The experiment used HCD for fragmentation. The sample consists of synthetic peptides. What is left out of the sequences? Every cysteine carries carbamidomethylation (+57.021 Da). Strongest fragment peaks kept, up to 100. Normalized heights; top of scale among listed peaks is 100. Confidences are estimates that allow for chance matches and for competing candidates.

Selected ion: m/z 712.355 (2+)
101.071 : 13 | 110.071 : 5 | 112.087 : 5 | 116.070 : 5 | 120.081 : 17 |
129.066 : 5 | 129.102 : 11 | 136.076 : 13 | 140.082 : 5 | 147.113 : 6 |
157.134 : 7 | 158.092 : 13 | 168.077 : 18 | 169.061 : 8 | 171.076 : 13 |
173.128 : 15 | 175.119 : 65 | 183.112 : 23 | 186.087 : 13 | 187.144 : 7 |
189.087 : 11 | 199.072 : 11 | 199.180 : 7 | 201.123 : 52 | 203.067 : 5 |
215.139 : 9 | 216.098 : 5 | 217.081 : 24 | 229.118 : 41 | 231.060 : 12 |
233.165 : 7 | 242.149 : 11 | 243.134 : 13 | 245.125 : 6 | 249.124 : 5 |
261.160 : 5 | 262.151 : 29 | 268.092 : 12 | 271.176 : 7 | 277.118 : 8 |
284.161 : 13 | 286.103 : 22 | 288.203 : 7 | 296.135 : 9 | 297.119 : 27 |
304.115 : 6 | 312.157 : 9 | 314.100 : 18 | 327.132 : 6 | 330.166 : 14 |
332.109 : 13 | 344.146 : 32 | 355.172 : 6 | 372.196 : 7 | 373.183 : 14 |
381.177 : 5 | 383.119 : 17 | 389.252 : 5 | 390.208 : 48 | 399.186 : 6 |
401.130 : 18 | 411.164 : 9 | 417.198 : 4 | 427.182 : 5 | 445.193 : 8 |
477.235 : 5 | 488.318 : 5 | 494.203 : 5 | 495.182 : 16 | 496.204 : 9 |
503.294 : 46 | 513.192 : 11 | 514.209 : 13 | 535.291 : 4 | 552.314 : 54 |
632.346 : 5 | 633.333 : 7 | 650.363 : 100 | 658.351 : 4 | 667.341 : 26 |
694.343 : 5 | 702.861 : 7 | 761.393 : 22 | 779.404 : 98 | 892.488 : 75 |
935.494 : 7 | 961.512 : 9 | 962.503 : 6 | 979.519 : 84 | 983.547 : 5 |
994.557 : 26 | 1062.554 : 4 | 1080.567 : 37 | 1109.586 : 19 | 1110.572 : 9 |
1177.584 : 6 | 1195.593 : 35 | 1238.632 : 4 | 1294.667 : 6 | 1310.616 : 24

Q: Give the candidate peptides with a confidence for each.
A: LDDTSLEFLQSR, 99%

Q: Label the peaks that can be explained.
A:
Imm-Q: 101.071
Imm-R-NH3: 112.087
Imm-F: 120.081
y1-NH3: 158.092
TS-H2O internal: 171.076
y1: 175.119
TS internal: 189.087
DT-H2O internal: 199.072
a2: 201.123
DD-CO internal: 203.067
LE-CO internal: 215.139
QS internal: 216.098
DT internal: 217.081
b2: 229.118
DD internal: 231.060
FL-CO internal: 233.165
LQ internal: 242.149
LE internal: 243.134
y2-NH3: 245.125
EF-CO internal: 249.124
FL internal: 261.160
y2: 262.151
EF internal: 277.118
DTS-H2O internal: 286.103
DTS internal: 304.115
SLE-H2O internal: 312.157
DDT-H2O internal: 314.100
SLE internal: 330.166
DDT internal: 332.109
b3: 344.146
y3-H2O: 372.196
y3-NH3: 373.183
y3: 390.208
a4: 417.198
b4-H2O: 427.182
b4: 445.193
SLEF internal: 477.235
y4: 503.294
b5-H2O: 514.209
y5-H2O: 632.346
y5-NH3: 633.333
y5: 650.363
y6-H2O: 761.393
y6: 779.404
y7: 892.488
y8-H2O: 961.512
y8: 979.519
y9-H2O: 1062.554
y9: 1080.567
y10-H2O: 1177.584
y10: 1195.593
y11: 1310.616

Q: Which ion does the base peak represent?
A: The peak at m/z 650.363 belongs to y5, i.e. the last 5 residues (FLQSR), charge 1+.

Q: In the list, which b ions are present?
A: b2, b3 and b4.

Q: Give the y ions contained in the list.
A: y1, y2, y3, y4, y5, y6, y7, y8, y9, y10 and y11.

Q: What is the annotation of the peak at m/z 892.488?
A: m/z: 892.488 | Ion: y7 | Description: the last 7 residues (LEFLQSR), charge 1+